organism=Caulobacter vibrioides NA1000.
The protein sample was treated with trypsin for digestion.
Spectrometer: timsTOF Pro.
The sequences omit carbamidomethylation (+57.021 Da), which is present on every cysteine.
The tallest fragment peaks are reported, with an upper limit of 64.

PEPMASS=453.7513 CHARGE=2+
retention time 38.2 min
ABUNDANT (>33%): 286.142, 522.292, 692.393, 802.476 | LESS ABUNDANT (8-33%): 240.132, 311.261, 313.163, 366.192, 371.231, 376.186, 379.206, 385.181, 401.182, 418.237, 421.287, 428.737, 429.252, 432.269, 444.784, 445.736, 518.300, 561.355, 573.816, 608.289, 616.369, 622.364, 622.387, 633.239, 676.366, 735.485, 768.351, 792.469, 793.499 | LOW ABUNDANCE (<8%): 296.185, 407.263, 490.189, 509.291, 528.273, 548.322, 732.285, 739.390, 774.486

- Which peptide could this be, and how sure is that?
  DVAVDLFK - 98%

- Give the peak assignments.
  286.14 [b3], 376.19 [int DLF], 407.26 [y3], 522.29 [y4], 692.39 [y6]